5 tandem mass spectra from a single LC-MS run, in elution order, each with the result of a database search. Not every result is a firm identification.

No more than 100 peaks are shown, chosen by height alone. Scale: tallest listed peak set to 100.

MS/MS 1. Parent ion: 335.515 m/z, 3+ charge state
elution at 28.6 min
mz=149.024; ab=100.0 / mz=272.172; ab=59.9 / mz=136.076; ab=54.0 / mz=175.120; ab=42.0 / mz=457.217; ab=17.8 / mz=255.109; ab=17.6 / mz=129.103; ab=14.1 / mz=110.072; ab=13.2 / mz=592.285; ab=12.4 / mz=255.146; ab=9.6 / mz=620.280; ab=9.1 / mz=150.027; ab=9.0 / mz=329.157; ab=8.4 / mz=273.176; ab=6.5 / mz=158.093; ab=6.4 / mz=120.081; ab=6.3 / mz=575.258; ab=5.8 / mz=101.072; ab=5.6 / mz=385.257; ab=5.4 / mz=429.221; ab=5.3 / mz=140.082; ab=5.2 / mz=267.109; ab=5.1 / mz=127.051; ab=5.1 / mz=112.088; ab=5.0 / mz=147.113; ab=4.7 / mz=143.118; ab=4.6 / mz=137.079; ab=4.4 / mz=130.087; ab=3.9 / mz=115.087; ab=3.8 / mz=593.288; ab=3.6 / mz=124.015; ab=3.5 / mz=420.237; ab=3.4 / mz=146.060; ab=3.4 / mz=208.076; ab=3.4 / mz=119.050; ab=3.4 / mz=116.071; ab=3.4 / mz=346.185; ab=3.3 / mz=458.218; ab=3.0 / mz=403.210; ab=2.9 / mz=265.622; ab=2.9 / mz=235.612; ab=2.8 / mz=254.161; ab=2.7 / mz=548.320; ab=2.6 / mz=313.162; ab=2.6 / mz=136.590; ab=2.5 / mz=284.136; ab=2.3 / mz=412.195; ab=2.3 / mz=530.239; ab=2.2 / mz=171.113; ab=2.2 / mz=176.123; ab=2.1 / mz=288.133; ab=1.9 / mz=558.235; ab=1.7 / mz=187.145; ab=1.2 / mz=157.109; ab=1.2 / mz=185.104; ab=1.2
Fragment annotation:
101.072	immonium Q
112.088	immonium R-NH3
136.076	immonium Y
136.590	y2²⁺
137.079	immonium Y+i
157.109	y1-H2O
158.093	y1-NH3
175.120	y1
176.123	y1+i
254.161	y2-H2O
255.146	y2-NH3
272.172	y2
273.176	y2+i
329.157	b2
385.257	y3
429.221	a3
457.217	b3
458.218	b3+i
548.320	y4
592.285	a4
593.288	a4+i
620.280	b4
What it could be:
  (cam)-DRQYLPR (60%)
  D(cam)RQYLPR (10%)
  something else (30%)

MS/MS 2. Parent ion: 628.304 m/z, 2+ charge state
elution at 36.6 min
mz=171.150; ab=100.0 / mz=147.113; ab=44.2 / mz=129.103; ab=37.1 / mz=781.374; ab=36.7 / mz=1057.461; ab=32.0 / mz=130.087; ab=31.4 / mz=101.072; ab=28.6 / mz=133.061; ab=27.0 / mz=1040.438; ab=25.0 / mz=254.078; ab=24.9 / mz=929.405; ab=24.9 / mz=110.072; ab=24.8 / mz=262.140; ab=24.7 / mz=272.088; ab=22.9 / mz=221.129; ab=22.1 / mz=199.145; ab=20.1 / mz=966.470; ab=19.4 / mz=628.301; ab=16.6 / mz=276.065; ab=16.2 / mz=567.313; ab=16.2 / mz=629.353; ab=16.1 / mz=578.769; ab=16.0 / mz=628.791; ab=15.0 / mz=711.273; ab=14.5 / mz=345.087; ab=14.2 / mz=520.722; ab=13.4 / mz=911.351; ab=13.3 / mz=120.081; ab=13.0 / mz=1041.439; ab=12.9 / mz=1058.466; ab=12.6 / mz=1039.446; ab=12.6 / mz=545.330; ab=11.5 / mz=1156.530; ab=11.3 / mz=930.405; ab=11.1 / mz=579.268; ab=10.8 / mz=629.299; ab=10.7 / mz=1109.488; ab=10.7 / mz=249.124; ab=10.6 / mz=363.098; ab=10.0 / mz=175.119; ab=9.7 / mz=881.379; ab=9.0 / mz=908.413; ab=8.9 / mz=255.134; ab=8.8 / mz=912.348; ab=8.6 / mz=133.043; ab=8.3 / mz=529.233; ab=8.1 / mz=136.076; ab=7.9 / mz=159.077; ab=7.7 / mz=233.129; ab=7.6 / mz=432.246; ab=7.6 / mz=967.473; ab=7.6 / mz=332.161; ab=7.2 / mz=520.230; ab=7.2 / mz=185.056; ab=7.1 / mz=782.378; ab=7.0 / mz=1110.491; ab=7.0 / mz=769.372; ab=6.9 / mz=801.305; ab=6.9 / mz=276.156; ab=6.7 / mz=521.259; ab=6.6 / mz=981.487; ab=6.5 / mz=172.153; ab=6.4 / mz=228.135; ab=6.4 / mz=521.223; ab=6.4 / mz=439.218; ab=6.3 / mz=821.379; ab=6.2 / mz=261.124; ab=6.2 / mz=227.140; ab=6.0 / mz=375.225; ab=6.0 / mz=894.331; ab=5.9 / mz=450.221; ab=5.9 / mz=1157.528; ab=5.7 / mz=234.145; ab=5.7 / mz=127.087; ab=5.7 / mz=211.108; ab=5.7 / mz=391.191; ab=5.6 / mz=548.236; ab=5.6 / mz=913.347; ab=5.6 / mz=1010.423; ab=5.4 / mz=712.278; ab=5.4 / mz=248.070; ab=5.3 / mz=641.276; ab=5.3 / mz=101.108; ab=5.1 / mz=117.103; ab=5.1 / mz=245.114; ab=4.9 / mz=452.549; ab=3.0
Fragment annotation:
101.072	immonium Q
101.108	immonium K
129.103	y1-H2O
130.087	y1-NH3
133.043	immonium C(cam)
147.113	y1
171.150	a2
172.153	a2+i
199.145	b2
228.135	int(VQ)
245.114	y2-NH3
248.070	int(C(cam)S)
262.140	y2
375.225	y3
432.246	y4
520.230	y9-H2O²⁺
520.722	y9-NH3²⁺
521.223	y9-NH3²⁺+i
529.233	y9²⁺
545.330	y5
578.769	y10²⁺
579.268	y10²⁺+i
628.301	prec²⁺
711.273	b6
712.278	b6+i
769.372	y7
881.379	b8
929.405	y8
930.405	y8+i
1039.446	y9-H2O
1040.438	y9-NH3
1041.439	y9-NH3+i
1057.461	y9
1058.466	y9+i
1109.488	b10
1110.491	b10+i
1156.530	y10
1157.528	y10+i
What it could be:
  VVQC(cam)SDLGLDK and a sodium ion in place of a proton (+21.982 Da), position not fixed by the fragments (90%)
From protein: Decorin (DCN, O46542) | Position in protein: 65-75

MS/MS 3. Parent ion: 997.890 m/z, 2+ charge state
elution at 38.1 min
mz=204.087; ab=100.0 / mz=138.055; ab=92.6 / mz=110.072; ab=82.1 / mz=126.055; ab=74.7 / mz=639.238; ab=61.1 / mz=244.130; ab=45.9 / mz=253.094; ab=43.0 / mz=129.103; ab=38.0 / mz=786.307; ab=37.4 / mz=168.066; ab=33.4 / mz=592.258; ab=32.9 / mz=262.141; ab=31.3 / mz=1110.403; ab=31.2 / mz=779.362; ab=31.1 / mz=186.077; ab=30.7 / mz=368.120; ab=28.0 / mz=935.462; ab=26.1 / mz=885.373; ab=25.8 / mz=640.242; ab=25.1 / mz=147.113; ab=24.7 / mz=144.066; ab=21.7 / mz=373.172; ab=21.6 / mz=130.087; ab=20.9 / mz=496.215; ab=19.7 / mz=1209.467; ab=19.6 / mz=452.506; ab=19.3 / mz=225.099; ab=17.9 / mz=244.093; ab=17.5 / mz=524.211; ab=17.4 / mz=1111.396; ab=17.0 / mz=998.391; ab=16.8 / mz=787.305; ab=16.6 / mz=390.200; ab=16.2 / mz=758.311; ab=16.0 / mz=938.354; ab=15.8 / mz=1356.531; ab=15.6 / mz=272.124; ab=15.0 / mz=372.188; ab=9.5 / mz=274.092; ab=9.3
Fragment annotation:
110.072	immonium H
129.103	y1-H2O
130.087	y1-NH3
147.113	y1
225.099	int(DH-CO)
244.093	int(DQ)
244.130	a2
253.094	int(DH)
262.141	y2
272.124	b2
368.120	int(DHD)
372.188	y3-H2O
373.172	y3-NH3
390.200	y3
496.215	a4
524.211	b4
592.258	y5
639.238	b5
640.242	b5+i
758.311	a6
786.307	b6
787.305	b6+i
885.373	b7
938.354	y8
1110.403	y10
1209.467	y11
1356.531	y12
What it could be:
  (cam)-DVDHDFVGDAC(cam)DSDQDK (70%)
  something else (30%)

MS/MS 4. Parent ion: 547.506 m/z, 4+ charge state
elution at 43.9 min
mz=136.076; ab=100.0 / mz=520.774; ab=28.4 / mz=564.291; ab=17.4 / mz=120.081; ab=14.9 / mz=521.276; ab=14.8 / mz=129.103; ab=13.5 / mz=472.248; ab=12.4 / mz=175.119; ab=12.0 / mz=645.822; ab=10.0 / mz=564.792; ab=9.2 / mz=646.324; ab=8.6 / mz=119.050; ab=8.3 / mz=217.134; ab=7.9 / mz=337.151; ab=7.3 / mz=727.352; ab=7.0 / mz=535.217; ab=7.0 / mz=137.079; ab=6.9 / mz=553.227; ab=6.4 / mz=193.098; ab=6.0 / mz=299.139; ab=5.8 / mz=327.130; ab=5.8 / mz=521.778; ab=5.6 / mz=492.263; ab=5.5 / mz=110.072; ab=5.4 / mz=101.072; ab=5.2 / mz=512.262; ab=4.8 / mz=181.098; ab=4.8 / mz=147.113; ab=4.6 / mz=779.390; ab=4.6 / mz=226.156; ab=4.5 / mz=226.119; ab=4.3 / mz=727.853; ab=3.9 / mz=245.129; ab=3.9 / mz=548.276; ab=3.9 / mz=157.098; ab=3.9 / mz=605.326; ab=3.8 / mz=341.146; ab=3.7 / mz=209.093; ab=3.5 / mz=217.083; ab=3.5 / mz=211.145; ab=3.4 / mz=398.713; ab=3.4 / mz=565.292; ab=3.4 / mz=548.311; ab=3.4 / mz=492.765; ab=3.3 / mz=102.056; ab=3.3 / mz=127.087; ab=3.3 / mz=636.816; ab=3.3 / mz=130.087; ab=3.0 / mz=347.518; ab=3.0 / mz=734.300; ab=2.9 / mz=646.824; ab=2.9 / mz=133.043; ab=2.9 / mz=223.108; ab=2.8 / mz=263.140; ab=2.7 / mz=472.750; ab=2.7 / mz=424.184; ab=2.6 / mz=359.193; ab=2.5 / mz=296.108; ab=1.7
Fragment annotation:
101.072	immonium Q
102.056	a1
110.072	immonium H
120.081	immonium F
136.076	immonium Y
137.079	immonium Y+i
175.119	y1
209.093	b2-H2O
217.083	int(DT)
217.134	int(PF-CO)
226.119	int(PQ)
245.129	int(PF)
337.151	b3-H2O
341.146	int(PQD)
347.518	y8³⁺
398.713	y6²⁺
472.248	y7²⁺
472.750	y7²⁺+i
512.262	y8-NH3²⁺
520.774	y8²⁺
521.276	y8²⁺+i
521.778	y8²⁺+2i
553.227	b5-H2O
564.291	y9²⁺
564.792	y9²⁺+i
565.292	y9²⁺+2i
605.326	y4-NH3
636.816	y10-H2O²⁺
645.822	y10²⁺
646.324	y10²⁺+i
646.824	y10²⁺+2i
727.352	y11²⁺
727.853	y11²⁺+i
734.300	b6
779.390	y6-NH3
What it could be:
  EPQDTYYYSPFSSPH(cam)RR (35%)
  something else (65%)

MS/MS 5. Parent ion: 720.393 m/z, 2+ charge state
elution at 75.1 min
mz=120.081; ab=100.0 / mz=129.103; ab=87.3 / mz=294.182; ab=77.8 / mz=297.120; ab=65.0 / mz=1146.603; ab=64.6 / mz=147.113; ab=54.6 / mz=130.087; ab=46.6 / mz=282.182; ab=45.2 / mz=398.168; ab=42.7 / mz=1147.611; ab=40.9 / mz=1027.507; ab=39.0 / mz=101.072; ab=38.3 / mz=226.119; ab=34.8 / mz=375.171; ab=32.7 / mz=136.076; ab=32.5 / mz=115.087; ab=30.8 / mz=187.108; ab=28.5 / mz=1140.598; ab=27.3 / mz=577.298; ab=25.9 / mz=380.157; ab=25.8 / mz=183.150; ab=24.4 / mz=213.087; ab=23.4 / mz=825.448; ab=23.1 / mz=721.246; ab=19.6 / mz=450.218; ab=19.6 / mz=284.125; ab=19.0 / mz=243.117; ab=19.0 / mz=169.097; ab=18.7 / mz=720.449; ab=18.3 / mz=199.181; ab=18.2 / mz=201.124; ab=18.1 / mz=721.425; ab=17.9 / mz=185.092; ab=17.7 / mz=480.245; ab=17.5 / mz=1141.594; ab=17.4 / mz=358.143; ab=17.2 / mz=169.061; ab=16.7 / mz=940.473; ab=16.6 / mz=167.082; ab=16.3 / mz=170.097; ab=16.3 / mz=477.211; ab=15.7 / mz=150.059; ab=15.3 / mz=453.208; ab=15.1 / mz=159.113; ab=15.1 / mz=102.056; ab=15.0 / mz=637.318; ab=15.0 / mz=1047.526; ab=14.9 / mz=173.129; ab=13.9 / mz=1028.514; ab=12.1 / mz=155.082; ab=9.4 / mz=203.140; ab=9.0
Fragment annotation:
120.081	immonium F
129.103	y1-H2O
130.087	y1-NH3
147.113	y1
159.113	a2
169.097	b2-H2O
173.129	int(SL-CO)
187.108	b2
201.124	int(SL)
282.182	b3-H2O
284.125	int(PAD)
294.182	y2
480.245	y4
577.298	y5
637.318	b6
940.473	y8
1027.507	y9
1028.514	y9+i
1140.598	y10
1141.594	y10+i
1146.603	b11
1147.611	b11+i
What it could be:
  VSLLSDLLPADFK with a sodium ion in place of a proton (+21.982 Da); the site is not settled (90%)

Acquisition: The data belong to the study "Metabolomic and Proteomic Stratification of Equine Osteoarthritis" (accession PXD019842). The analysed material came from Equus caballus. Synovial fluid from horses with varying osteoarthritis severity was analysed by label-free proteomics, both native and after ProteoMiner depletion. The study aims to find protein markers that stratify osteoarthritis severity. Recorded for this sample: material: synovial fluid; extract: ProteoMiner depleted. Proteolysis: trypsin. The mass spectrometer was Q Exactive.